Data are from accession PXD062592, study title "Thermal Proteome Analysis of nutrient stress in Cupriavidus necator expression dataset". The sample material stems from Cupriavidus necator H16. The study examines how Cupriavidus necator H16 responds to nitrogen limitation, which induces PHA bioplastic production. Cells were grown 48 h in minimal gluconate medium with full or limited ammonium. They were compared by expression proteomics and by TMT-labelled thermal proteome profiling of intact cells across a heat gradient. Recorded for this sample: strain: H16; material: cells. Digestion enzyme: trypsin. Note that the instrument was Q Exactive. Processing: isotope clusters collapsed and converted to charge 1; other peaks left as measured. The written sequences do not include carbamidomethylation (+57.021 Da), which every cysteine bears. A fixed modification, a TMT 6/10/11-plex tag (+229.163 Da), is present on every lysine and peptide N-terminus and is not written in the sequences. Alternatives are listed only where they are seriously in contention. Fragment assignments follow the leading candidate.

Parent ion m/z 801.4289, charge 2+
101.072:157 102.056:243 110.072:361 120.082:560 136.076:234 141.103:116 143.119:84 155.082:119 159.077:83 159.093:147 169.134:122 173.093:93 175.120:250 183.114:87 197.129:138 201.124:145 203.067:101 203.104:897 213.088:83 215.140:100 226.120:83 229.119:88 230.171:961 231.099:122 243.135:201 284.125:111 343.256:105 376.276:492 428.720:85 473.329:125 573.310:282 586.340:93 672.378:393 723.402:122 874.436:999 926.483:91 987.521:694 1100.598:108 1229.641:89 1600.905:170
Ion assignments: 102.056: E immonium; 203.104: y2; 230.171: intact tag; 343.256: b1; 573.310: b3; 672.378: b4; 874.436: b6; 987.521: b7; 1100.598: b8; 1229.641: b9
Match: IDDVSDLLEAVPS
Reliability: 99%
Modifications: only the fixed ones
Chemical formula: C67[13C]4H117N14[15N]O26
Monoisotopic mass: 1600.8399 Da
Bond coverage: 8 of 12
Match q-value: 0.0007
Protein: CoA transferase (H16_A2783, Q0K809)
Taxon: Cupriavidus necator
Observed mass: 1600.843 Da